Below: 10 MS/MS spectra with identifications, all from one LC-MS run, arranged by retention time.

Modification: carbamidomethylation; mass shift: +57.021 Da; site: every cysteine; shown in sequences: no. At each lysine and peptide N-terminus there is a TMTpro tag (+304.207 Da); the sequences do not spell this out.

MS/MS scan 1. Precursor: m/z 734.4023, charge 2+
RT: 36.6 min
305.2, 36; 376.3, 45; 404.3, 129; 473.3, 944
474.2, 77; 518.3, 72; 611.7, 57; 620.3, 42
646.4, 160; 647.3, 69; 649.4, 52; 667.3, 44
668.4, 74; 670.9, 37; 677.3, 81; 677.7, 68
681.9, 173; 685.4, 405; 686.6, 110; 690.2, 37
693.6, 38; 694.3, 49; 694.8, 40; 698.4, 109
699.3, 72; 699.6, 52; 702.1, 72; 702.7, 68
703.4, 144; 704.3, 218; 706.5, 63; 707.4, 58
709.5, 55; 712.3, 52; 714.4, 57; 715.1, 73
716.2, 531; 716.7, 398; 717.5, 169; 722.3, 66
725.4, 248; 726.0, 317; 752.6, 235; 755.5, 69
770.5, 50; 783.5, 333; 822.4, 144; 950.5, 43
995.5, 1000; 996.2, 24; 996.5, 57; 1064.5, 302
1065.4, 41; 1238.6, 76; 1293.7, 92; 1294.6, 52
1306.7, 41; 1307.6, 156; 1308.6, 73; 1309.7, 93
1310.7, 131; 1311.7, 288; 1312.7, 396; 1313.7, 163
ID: VNQHPDGGIAR, very strong, 99%
Mass error: -1.0 ppm
Interpreted peaks:
a(1)	376.3
b(1)	404.3
y(5)	473.3
y(5) 13C	474.2
b(2)	518.3
b(3)	646.4
b(3) 13C	647.3
y(7)-H2O	667.3
y(7)-NH3	668.4
y(7)	685.4
y(7) 13C	686.6
precursor-H2O++	725.4
a(4)	755.5
b(4)	783.5
y(8)	822.4
y(9)	950.5
b(6)	995.5
y(10)	1064.5
y(10) 13C	1065.4
b(10)	1293.7
b(10) 13C	1294.6

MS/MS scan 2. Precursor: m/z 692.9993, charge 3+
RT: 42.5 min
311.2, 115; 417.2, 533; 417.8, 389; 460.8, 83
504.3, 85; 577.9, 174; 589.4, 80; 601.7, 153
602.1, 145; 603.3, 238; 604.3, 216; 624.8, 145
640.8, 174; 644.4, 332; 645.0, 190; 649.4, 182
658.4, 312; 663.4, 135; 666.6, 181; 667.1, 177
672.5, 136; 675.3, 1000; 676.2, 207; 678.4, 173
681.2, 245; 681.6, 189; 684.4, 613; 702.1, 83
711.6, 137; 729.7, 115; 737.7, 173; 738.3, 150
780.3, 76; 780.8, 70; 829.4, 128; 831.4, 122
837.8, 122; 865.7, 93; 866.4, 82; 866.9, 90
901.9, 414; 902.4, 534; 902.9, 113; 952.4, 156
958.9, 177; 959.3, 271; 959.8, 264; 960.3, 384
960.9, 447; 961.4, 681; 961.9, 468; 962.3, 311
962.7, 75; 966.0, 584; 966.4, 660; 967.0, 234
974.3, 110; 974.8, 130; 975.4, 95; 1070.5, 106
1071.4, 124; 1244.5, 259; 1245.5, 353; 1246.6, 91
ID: CRPDSSPGSPEWNQR, very strong, 99%
Mass error: -0.3 ppm
Interpreted peaks:
b(2)++	311.2
y(3)	417.2
b(5)++	460.8
b(6)++	504.3
y(4)	603.3
b(9)++	624.8
b(11)++	737.7
y(6)	829.4
b(12)++	831.4
b(5)-H2O	902.4
b(14)++	952.4
y(9)	1070.5
y(11)	1244.5

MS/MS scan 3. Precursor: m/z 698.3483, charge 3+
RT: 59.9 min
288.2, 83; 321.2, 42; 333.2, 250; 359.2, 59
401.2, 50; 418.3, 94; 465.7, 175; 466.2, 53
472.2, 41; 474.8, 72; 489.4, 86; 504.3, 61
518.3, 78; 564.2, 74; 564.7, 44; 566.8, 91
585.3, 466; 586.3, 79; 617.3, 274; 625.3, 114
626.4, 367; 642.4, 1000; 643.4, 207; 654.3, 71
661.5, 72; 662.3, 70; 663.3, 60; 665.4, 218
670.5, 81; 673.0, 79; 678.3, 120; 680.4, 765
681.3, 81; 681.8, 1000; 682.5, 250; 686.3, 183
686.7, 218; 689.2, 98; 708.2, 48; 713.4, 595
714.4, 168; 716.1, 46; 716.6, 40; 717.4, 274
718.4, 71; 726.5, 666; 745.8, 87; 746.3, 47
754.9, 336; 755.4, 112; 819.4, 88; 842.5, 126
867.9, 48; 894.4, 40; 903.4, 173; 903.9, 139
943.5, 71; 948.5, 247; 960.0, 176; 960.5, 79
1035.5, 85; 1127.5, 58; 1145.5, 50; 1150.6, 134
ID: LAGDGTESDTEAGPEALR, very strong, 99%
Mass error: -0.7 ppm
Interpreted peaks:
y(2)	288.2
y(3)	359.2
b(1)	418.3
y(9)++	472.2
b(2)	489.4
b(9)-H2O++	566.8
y(5)	585.3
y(5) 13C	586.3
b(10)-H2O++	617.3
y(6)-NH3	625.3
b(10)++	626.4
y(6)	642.4
b(4)	661.5
b(11)-H2O++	681.8
y(7)	713.4
y(7) 13C	714.4
b(12)++	726.5
b(13)++	754.9
b(6)	819.4
y(8)	842.5
b(15)++	867.9
b(16)++	903.4
y(9)	943.5
b(7)	948.5
b(17)++	960.0
b(8)	1035.5
y(11)-H2O	1127.5
y(11)	1145.5
b(9)	1150.6

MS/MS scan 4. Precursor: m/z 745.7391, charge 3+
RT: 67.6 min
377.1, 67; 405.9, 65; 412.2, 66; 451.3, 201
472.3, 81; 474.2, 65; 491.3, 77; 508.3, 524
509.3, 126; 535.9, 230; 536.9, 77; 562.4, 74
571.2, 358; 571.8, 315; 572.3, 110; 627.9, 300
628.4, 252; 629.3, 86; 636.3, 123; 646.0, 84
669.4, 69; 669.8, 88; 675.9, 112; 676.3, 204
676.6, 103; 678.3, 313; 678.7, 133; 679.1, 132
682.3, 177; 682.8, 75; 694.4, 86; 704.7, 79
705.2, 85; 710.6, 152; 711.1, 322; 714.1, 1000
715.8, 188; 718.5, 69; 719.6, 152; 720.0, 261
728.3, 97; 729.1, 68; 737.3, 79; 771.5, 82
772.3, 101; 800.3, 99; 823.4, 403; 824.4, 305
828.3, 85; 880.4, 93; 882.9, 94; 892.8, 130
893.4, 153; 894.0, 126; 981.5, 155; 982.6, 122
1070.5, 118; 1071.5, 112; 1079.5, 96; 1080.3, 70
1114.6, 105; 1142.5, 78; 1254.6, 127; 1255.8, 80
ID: STATYEIAITDEQGK, strong, 90%
Mass error: +1.2 ppm
Interpreted peaks:
y(1)	451.3
y(2)	508.3
y(2) 13C	509.3
b(7)++	535.9
b(8)-H2O++	562.4
b(8)++	571.2
b(9)++	627.9
y(3)	636.3
b(10)-H2O++	669.4
b(10)++	678.3
y(10)++	704.7
b(5)	828.3
y(5)	880.4
b(14)++	893.4
y(6)	981.5
y(6) 13C	982.6
b(7)	1070.5
b(9)	1254.6

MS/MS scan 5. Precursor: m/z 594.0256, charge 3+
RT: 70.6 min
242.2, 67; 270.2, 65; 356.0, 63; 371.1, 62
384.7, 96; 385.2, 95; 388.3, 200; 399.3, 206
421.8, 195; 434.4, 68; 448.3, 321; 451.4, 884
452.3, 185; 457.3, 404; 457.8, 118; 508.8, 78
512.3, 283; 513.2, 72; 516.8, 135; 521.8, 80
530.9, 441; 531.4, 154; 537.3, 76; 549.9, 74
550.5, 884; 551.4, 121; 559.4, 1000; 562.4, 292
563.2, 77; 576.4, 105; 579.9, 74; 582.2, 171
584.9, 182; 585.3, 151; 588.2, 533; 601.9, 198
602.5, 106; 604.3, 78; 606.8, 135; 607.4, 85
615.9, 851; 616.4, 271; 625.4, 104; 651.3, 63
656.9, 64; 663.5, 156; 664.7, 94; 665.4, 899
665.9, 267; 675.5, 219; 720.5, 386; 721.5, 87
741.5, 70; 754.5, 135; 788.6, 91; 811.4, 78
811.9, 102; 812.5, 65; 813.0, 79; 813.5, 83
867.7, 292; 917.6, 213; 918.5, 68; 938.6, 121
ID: EVAHTAFGLVK, very strong, 99%
Mass error: +0.5 ppm
Interpreted peaks:
b(5)++	421.8
b(6)-H2O++	448.3
y(1)	451.4
y(1) 13C	452.3
b(6)++	457.3
b(7)-H2O++	521.8
b(7)++	530.9
y(2)	550.5
y(2) 13C	551.4
b(8)++	559.4
a(3)	576.4
y(8)-H2O++	579.9
precursor-H2O+++	588.2
b(3)	604.3
b(9)++	615.9
y(3)	663.5
b(10)++	665.4
y(4)	720.5
y(4) 13C	721.5
b(4)	741.5
y(5)	867.7
y(6)	938.6

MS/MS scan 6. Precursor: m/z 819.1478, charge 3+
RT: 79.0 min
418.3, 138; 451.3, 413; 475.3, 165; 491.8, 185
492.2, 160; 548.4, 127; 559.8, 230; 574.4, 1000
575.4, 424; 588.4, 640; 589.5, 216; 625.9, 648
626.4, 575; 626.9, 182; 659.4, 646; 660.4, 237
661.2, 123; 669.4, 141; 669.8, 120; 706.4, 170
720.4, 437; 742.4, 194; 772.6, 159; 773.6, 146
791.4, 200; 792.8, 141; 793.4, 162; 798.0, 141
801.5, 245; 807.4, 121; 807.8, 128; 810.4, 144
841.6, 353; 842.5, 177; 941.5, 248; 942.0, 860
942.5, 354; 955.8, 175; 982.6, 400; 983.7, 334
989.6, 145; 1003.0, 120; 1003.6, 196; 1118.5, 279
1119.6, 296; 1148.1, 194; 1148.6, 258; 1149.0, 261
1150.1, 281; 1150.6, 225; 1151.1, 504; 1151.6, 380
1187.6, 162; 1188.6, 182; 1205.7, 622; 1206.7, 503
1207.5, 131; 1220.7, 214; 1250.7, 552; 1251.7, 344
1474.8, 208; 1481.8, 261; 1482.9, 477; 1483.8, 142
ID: LGVPAVNYSPGNPLLAHK, very strong, 99%
Mass error: -1.2 ppm
Interpreted peaks:
b(1)	418.3
y(1)	451.3
b(2)	475.3
y(6)++	491.8
b(3)	574.4
b(3) 13C	575.4
y(2)	588.4
y(2) 13C	589.5
y(9)++	625.9
y(3)	659.4
y(3) 13C	660.4
y(10)++	669.4
y(4)	772.6
b(6)	841.6
y(15)++	942.0
y(6)	982.6
b(17)++	1003.0
b(8)	1118.5
b(9)	1205.7
b(9) 13C	1206.7
y(9)	1250.7
y(9) 13C	1251.7

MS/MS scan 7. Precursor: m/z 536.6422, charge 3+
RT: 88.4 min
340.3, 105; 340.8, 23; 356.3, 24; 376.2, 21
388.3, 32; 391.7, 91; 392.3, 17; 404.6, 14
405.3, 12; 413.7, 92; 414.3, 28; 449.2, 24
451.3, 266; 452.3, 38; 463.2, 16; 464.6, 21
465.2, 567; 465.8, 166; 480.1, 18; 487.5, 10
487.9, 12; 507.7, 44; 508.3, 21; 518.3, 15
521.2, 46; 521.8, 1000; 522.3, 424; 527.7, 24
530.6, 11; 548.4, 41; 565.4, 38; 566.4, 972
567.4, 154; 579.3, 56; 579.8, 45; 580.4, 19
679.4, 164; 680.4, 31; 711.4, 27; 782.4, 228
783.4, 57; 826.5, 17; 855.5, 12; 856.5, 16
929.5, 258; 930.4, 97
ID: QFMAFIDK, very strong, 99%
Mass error: +0.6 ppm
Interpreted peaks:
y(3)++	340.3
b(4)++	391.7
y(4)++	413.7
y(5)++	449.2
y(1)	451.3
y(1) 13C	452.3
b(5)++	465.2
b(6)++	521.8
y(2)-H2O	548.4
y(2)	566.4
y(2) 13C	567.4
y(3)	679.4
y(3) 13C	680.4
b(3)	711.4
b(4)	782.4
b(4) 13C	783.4
y(4)	826.5
b(5)	929.5
b(5) 13C	930.4

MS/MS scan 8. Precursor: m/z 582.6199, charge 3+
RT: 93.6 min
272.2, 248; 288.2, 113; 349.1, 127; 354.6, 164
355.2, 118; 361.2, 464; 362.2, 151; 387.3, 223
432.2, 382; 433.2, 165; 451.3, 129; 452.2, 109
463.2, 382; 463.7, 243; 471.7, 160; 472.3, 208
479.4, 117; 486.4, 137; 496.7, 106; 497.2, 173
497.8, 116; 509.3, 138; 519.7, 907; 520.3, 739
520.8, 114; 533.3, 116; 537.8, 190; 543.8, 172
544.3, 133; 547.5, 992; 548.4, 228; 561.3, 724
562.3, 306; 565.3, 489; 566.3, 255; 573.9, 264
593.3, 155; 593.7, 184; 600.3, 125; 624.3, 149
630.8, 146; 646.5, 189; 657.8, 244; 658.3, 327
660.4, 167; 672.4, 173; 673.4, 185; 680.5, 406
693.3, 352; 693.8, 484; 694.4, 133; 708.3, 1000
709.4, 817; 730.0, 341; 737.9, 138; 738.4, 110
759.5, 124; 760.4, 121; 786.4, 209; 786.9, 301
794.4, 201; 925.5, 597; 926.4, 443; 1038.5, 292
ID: DGFEDGLFEAWR, very strong, 99%
Mass error: -0.2 ppm
Interpreted peaks:
y(2)	361.2
y(2) 13C	362.2
y(3)	432.2
b(6)++	463.2
y(8)++	497.2
b(7)++	519.7
y(4)	561.3
y(4) 13C	562.3
b(8)++	593.7
b(3)	624.3
b(9)++	658.3
b(10)++	693.8
y(5)	708.3
b(11)++	786.9
b(6)	925.5
b(6) 13C	926.4
b(7)	1038.5

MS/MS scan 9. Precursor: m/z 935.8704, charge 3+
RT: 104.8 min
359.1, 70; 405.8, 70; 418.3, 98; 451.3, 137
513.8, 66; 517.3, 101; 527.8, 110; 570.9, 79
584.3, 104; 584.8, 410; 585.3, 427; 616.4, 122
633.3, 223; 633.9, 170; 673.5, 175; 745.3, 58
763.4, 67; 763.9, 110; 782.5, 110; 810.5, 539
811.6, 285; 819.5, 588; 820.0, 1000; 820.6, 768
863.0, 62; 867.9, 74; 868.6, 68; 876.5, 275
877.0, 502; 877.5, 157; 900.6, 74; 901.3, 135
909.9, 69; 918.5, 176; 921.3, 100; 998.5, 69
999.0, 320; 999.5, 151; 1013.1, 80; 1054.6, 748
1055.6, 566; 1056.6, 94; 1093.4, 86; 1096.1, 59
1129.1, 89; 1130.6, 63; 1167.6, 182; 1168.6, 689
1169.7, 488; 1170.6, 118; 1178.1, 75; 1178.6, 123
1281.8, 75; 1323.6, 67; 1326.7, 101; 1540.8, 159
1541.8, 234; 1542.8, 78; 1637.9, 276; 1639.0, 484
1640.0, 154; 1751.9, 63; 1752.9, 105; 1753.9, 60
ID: LVVGHPFNPPYLIPLVEVVGGER, very strong, 99%
Mass error: -0.7 ppm
Interpreted peaks:
b(5)++	405.8
b(1)	418.3
b(2) or y(5)	517.3
b(7)++ or y(10)++	527.8
y(11)++	584.3
b(8)++	585.3
y(6)	616.4
b(9)++	633.3
b(4)	673.5
y(7)	745.3
b(11)++	763.4
a(5)	782.5
b(5)	810.5
b(5) 13C	811.6
y(15)++	819.5
y(16)++ or b(13)++	876.5
y(18)++	999.0
y(10) or b(7)	1054.6
y(11)	1167.6
b(8)	1168.6
b(8) 13C	1169.7
y(14)	1540.8
y(15)	1637.9
b(12)	1639.0
b(12) 13C	1640.0

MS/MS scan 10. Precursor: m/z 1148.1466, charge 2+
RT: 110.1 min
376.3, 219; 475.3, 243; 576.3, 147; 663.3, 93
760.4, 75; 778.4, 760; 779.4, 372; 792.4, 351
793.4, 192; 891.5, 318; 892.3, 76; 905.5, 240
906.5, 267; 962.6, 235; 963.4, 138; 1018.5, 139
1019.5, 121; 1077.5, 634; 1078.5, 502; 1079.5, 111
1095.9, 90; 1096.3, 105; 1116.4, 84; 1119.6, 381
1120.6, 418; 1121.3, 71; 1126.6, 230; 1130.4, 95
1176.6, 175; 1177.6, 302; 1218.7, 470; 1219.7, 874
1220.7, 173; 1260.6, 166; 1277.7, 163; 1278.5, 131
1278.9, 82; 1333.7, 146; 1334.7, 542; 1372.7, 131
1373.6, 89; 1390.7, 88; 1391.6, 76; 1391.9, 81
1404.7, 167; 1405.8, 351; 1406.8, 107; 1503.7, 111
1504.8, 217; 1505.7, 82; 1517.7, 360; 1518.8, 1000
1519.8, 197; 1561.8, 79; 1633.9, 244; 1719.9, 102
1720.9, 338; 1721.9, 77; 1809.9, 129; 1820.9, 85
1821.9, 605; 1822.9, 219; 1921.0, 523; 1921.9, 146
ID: AVTSDLADVTILGFTALAGR, very strong, 99%
Mass error: -0.9 ppm
Interpreted peaks:
b(1)	376.3
b(2)	475.3
b(3)	576.3
b(4)	663.3
b(5)-H2O	760.4
b(5)	778.4
b(5) 13C	779.4
y(8)	792.4
y(8) 13C	793.4
b(6)	891.5
b(6) 13C	892.3
y(9)	905.5
b(7)	962.6
b(7) 13C	963.4
y(10)	1018.5
b(8)	1077.5
b(8) 13C	1078.5
y(11)	1119.6
b(9)	1176.6
y(12)	1218.7
b(10)	1277.7
b(10) 13C	1278.5
y(13)	1333.7
b(11)-H2O	1372.7
b(11)-H2O 13C	1373.6
b(11)	1390.7
b(11) 13C	1391.6
y(14)	1404.7
b(12)	1503.7
y(15)	1517.7
y(17)	1719.9
y(18)	1820.9

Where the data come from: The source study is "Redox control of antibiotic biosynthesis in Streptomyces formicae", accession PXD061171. The sample analysed here came from Streptomyces formicae. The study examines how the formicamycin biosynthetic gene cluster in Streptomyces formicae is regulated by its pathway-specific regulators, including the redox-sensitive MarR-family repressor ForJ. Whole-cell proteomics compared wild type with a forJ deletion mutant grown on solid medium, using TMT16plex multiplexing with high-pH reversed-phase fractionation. The peptides come from proteins digested with trypsin. The peptide ions were fragmented by CID; the mass spectrometer was Orbitrap Eclipse. Low-resolution MS/MS; allow 0.5 m/z on fragment masses.